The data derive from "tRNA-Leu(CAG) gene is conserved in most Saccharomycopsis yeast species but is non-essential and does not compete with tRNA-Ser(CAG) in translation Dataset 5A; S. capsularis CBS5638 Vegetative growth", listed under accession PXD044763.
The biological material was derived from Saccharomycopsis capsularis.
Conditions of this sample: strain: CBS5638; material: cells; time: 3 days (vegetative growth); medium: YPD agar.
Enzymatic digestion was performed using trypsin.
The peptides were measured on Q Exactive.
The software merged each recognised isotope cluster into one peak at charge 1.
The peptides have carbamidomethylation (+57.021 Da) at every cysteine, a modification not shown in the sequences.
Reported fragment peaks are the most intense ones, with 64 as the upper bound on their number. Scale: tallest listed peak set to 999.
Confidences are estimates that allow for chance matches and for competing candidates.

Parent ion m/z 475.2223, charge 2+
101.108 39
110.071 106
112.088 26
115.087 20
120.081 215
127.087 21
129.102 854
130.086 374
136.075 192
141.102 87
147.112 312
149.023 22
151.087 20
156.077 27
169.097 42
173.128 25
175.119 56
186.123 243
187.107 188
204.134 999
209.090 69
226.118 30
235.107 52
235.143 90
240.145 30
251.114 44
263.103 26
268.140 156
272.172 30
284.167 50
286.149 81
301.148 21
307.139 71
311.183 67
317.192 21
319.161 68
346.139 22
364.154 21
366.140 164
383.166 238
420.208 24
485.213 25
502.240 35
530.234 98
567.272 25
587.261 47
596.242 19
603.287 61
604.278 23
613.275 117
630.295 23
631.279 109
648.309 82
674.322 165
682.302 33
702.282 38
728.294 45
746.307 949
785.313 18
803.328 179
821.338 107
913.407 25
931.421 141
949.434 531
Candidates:
  [Gln->pyro-Glu]-QRDFTDGK, 0.99
Modified residues: cyclisation to pyroglutamate on the N-terminus; Backbone bonds with an ion: 6 of 7; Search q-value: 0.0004; Residues the ladder does not order: Q1-R2
Annotation: immonium K at 101.108, immonium R-NH3 at 112.088, immonium F at 120.081, y1-H2O+ at 129.102, y1-NH3+ at 130.086, y1+ at 147.112, y2-H2O+ at 186.123, y2-NH3+ at 187.107, y2+ at 204.134, int. DF-CO at 235.107, a2+ at 240.145, b2-NH3+ at 251.114, int. DF at 263.103, b2+ at 268.140, y3-H2O+ at 301.148, b5-H2O++ at 307.139, y3+ at 319.161, b3-NH3+ at 366.140, b3+ at 383.166, y4+ at 420.208, a4+ at 502.240, b4+ at 530.234, y5+ at 567.272, a5+ at 603.287, b5-H2O+ at 613.275, b5+ at 631.279, y6+ at 682.302, b6-H2O+ at 728.294, b6+ at 746.307, b7-H2O+ at 785.313, b7+ at 803.328, precursor+ at 949.434